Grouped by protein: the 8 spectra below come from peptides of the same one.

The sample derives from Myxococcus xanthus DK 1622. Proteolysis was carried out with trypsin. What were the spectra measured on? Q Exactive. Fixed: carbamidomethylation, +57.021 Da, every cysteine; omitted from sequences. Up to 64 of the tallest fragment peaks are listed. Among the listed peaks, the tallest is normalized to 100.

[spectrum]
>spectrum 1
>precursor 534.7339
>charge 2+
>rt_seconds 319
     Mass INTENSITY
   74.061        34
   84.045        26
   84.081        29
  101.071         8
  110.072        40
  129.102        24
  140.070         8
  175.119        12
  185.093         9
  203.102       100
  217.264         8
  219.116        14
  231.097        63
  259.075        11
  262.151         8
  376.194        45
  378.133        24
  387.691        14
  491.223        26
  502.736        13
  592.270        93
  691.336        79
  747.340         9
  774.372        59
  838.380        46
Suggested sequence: TEM[Oxidation]VTDNSR (0.99)
Matched peaks:
203.102: a2
592.270: y5
691.336: y6
231.097: b2
774.372: y7-CH4SO
838.380: y7
376.194: y3
74.061: a1
84.045: immonium E-H2O
491.223: y4
378.133: b3
502.736: prec-CH4SO++
175.119: y1
262.151: y2

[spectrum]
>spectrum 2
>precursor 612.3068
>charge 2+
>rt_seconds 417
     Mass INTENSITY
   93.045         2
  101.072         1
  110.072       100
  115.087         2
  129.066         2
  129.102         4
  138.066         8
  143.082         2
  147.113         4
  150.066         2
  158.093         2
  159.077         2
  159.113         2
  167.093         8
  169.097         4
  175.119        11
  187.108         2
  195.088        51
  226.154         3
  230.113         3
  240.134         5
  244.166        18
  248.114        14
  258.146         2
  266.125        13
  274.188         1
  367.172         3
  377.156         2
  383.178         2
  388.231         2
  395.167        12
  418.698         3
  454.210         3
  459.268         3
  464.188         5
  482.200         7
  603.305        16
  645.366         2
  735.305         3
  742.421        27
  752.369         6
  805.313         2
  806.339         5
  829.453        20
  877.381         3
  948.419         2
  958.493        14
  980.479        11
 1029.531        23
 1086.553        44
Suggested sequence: HGAESPSVAAAAR (0.90)
Matched peaks:
110.072: immonium H
195.088: b2
1086.553: y12
742.421: y8
1029.531: y11
829.453: y9
603.305: prec-H2O++
248.114: b3-H2O
958.493: y10
266.125: b3
395.167: b4
175.119: y1
167.093: a2
482.200: b5
464.188: b5-H2O
240.134: internal SVA-H2O
169.097: internal SV-H2O
459.268: y5
367.172: a4
418.698: b9++
129.066: internal GA
645.366: y7
258.146: internal SVA
388.231: y4
115.087: internal AA-CO
187.108: internal SV
143.082: internal AA
377.156: b4-H2O
158.093: y1-NH3
159.113: internal SV-CO
383.178: b8++
101.072: internal GA-CO

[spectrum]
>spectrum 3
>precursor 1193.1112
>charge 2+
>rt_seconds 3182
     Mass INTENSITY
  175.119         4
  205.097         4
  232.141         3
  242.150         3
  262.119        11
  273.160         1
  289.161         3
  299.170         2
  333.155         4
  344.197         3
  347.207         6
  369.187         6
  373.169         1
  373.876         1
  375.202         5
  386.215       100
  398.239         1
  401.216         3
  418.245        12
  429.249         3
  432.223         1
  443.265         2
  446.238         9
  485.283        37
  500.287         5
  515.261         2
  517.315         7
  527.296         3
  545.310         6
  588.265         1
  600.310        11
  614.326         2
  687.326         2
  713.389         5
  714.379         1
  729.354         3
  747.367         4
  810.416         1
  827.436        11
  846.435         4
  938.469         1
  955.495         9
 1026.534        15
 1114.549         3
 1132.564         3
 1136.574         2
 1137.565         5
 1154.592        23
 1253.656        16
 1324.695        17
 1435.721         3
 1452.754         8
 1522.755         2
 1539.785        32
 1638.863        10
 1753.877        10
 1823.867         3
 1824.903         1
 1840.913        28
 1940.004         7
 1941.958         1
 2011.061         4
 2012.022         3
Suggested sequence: GFGLAVSDVSQAVQAQNLDVPGGR (0.99)
Matched peaks:
386.215: y4
485.283: y5
1539.785: y15
1840.913: y18
1154.592: y11
1324.695: y13
1253.656: y12
1026.534: y10
418.245: a5
262.119: b3
600.310: y6
827.436: y8
1753.877: y17
1638.863: y16
446.238: b5
955.495: y9
1452.754: y14
517.315: a6
545.310: b6
347.207: a4
369.187: y4-NH3
1137.565: y11-NH3
713.389: y7
375.202: b4
747.367: b8
175.119: y1
846.435: b9
205.097: b2
729.354: b8-H2O
289.161: y3
242.150: internal GLA
527.296: b6-H2O
1132.564: b12
1435.721: y14-NH3
232.141: y2
1114.549: b12-H2O
299.170: internal QAV
1522.755: y15-NH3
1136.574: y11-H2O
614.326: b7-H2O
373.169: internal AVSD
938.469: y9-NH3
810.416: y8-NH3

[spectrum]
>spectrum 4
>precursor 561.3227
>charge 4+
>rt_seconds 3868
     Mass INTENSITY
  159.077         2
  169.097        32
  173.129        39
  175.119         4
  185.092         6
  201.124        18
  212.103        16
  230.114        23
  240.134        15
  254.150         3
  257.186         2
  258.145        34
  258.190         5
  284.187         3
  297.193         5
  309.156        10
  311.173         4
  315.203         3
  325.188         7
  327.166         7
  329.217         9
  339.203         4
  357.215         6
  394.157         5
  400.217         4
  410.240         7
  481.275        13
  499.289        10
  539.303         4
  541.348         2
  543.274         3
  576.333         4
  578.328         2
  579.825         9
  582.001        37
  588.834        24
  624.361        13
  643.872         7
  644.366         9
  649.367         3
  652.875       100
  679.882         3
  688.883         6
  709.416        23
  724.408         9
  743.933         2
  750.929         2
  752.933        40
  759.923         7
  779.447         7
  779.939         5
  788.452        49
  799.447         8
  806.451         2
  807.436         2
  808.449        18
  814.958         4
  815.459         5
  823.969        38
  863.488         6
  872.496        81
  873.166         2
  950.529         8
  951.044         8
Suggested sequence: AASLGVPAASLGATLRAFLGRDK (0.99)
Matched peaks:
652.875: y12++
872.496: y17++
788.452: y15++
752.933: y14++
173.129: internal SL-CO
823.969: y16++
582.001: y17+++
258.145: internal SLG
169.097: internal PA
709.416: y13++
230.114: b3
201.124: internal SL
212.103: b3-H2O
240.134: internal PAA
481.275: b6-H2O
624.361: y11++
499.289: b6
644.366: y12-NH3++
724.408: y22+++
327.166: internal PAAS
779.447: y15-H2O++
325.188: b4-H2O
643.872: y12-H2O++
863.488: y17-H2O++
357.215: internal SLGV
815.459: y16-NH3++
779.939: y15-NH3++
400.217: b5
339.203: internal VPAA
814.958: y16-H2O++
254.150: internal GVP
649.367: b8-H2O
743.933: y14-H2O++
578.328: b7-H2O
807.436: b10-H2O
806.451: y7
159.077: internal AS

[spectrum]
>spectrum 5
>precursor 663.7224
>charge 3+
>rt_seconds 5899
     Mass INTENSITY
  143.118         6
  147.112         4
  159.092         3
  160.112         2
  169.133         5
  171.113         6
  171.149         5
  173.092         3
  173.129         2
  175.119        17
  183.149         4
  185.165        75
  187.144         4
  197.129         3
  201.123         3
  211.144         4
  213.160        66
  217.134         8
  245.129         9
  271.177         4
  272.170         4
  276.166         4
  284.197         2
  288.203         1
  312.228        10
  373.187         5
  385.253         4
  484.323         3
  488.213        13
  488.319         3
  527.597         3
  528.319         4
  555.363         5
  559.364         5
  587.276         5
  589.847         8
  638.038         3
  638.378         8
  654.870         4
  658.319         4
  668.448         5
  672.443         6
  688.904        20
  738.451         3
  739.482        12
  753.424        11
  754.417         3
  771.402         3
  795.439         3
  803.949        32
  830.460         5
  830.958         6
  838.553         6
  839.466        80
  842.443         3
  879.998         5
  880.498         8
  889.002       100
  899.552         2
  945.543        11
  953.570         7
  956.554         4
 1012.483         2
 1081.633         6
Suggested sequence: VLVATETGYRNILASILR (0.99)
Matched peaks:
889.002: y16++
839.466: y15++
185.165: a2
213.160: b2
803.949: y14++
688.904: y12++
175.119: y1
945.543: y17++
753.424: y13++
312.228: b3
880.498: y16-H2O++ isotope
638.378: y11++
672.443: y6
143.118: internal VA-CO
830.958: y15-NH3++
171.113: internal VA
879.998: y16-H2O++
830.460: y15-H2O++
271.177: y2-NH3
173.092: internal AT
795.439: y14-NH3++
201.123: internal SI
488.319: y4
284.197: internal LVA
173.129: internal SI-CO
288.203: y2

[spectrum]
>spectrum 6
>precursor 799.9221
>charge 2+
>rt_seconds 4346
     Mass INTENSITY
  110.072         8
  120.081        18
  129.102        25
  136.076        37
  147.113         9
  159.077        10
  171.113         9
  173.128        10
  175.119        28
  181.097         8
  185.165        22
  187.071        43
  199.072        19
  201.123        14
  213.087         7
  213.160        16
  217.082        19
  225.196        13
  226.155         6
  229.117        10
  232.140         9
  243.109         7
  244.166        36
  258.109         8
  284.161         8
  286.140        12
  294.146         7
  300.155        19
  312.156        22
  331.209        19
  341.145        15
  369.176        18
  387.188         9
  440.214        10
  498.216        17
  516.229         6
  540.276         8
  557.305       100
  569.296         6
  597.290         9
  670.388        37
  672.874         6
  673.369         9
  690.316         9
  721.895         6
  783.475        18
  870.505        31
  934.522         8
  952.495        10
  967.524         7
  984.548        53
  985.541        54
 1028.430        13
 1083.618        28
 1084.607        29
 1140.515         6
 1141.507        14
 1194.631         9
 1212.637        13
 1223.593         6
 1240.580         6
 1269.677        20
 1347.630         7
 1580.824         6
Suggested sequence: ESLGEVNSLLPEGVR (0.99)
Matched peaks:
557.305: y5
984.548: y9
187.071: internal GE
670.388: y6
870.505: y8
1083.618: y10
175.119: y1
312.156: b3-H2O
1269.677: y12
217.082: b2
331.209: y3
199.072: b2-H2O
300.155: internal LGE
369.176: b4-H2O
783.475: y7
498.216: b5-H2O
201.123: internal SL
286.140: internal GEV
159.077: internal GE-CO
229.117: internal EV
173.128: internal SL-CO
171.113: internal LG
387.188: b4
597.290: b6-H2O
540.276: y5-NH3
967.524: y9-NH3
516.229: b5

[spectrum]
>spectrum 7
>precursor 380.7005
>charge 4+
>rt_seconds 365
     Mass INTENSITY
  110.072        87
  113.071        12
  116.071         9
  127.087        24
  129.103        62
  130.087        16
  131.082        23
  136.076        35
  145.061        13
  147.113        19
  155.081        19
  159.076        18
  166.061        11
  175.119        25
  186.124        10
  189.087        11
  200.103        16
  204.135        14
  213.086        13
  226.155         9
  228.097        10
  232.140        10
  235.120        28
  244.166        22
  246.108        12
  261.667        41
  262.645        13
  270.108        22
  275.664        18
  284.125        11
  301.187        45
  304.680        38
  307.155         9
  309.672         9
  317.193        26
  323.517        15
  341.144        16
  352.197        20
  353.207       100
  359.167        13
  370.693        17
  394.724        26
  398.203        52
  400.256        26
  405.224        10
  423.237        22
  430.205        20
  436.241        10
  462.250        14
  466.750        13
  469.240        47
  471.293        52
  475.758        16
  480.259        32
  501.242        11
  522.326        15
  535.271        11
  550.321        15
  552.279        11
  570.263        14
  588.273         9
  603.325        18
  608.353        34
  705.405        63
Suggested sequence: KGPDATSGTPHAVGPK (0.99)
Matched peaks:
353.207: y7++
110.072: immonium H
705.405: y7
129.103: y1-H2O
398.203: b4
471.293: y5
469.240: b5
301.187: y3
304.680: y6++
608.353: y6
235.120: internal PH
394.724: y8-H2O++
400.256: y4
127.087: internal GP-CO
131.082: internal GT-CO
423.237: y9-H2O++
244.166: y2
270.108: internal GPD
155.081: internal GP
147.113: y1
159.076: internal GT
130.087: y1-NH3
341.144: internal GPDA
475.758: y10++
145.061: internal SG
466.750: y10-H2O++
213.086: internal PD
246.108: internal TSG
284.125: internal PDA
189.087: internal TS
552.279: b6-H2O
228.097: internal TSG-H2O
186.124: b2
405.224: internal PHAV
226.155: y2-H2O

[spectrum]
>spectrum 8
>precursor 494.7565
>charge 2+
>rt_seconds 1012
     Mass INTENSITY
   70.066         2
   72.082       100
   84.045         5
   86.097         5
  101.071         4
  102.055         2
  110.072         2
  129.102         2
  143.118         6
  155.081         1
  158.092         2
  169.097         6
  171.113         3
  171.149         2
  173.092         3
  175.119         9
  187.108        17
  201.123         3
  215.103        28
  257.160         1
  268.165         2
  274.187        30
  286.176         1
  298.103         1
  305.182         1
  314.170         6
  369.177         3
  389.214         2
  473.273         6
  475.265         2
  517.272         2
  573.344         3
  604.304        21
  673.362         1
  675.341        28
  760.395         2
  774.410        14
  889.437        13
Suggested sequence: VDVASQDVR (0.99)
Matched peaks:
72.082: immonium V
274.187: y2
215.103: b2
675.341: y6
604.304: y5
187.108: a2
774.410: y7
889.437: y8
175.119: y1
143.118: internal VA-CO
314.170: b3
84.045: immonium Q-NH3
101.071: immonium Q
171.113: internal VA
517.272: y4
158.092: y1-NH3
389.214: y3
257.160: y2-NH3
286.176: a3

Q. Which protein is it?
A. RND transporter, hydrophobe/amphiphile efflux-1 (HAE1) family (MXAN_2967, Q1D847).

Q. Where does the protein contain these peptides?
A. VDVASQDVR (99-107), GFGLAVSDVSQAVQAQNLDVPGGR (192-215), ESLGEVNSLLPEGVR (298-312), TEMVTDNSR (313-321), VLVATETGYRNILASILR (502-519), AASLGVPAASLGATLRAFLGRDK (710-732), KGPDATSGTPHAVGPK (1014-1029), HGAESPSVAAAAR (1030-1042).

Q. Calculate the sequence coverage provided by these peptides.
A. The covered part amounts to 127 of 1046 residues (12%).